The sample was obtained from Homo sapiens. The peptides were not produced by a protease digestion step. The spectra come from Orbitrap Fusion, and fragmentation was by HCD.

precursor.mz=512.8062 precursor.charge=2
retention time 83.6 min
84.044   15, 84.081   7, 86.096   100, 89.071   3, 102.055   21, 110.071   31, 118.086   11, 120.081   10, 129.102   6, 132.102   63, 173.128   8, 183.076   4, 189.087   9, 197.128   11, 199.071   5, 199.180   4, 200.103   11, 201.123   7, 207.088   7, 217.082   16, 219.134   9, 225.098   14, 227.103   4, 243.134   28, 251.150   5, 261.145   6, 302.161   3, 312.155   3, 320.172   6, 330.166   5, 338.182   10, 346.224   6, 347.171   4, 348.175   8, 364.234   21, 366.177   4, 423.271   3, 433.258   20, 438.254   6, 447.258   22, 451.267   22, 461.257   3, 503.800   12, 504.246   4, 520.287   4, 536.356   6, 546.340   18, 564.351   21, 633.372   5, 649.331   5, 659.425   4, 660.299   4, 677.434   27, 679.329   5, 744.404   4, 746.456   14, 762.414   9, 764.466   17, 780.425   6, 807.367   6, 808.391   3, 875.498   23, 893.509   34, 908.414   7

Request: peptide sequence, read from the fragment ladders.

Precursor m/z 512.8062 at 2+ works out to 1023.598 Da neutral mass.

We read the y series from the C-terminus, starting from water plus a proton (19.018):
y1 132.102: +113.084 = L/I
y2 261.145: +129.043 = E
y3 348.175: +87.030 = S
y4 461.257: +113.082 = L/I
Difference between MH+ and the last y ion: 563.35 = a gap (residues unknown)

b ladder, read from the N-terminal end, beginning with a proton (1.007):
b? 364.234: +363.227 = a gap (residues unknown)
b? 451.267: +87.033 = S
b? 564.351: +113.084 = L/I
b? 677.434: +113.083 = L/I
b? 764.466: +87.032 = S
b? 893.509: +129.043 = E
Last b ion to MH+ minus water: 113.09 = L/I

Reading, N- to C-terminus: <363.227>SLLSEL (unresolved stretches are given as masses). I and L are not distinguished.

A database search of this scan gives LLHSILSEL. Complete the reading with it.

363.227: LLH, 363.227 by calculation
Calculated mass 1023.596 Da; observed 1023.598 Da.

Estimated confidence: secure
Peak identities: 132.102 -> y1; 261.145 -> y2; 348.175 -> y3; 461.257 -> y4; 364.234 -> b3; 451.267 -> b4; 564.351 -> b5; 677.434 -> b6; 764.466 -> b7; 893.509 -> b8; 447.258 -> b8(2+); 243.134 -> y2-H2O; 330.166 -> y3-H2O; 780.425 -> y7-H2O; 346.224 -> b3-H2O; 433.258 -> b4-H2O; 546.340 -> b5-H2O; 659.425 -> b6-H2O; 746.456 -> b7-H2O; 875.498 -> b8-H2O; 438.254 -> b8-H2O(2+); 199.180 -> a2; 423.271 -> a4; 536.356 -> a5; 503.800 -> prec-H2O(2+); 173.128 -> internal SI-CO; 189.087 -> internal SE-CO; 199.071 -> internal SE-H2O; 201.123 -> internal SI; 207.088 -> internal HS-H2O; 217.082 -> internal SE; 225.098 -> internal HS; 251.150 -> internal LH; 320.172 -> internal LHS-H2O; 338.182 -> internal LHS; 84.044 -> imm(E-H2O); 86.096 -> imm(L/I); 102.055 -> imm(E); 110.071 -> imm(H)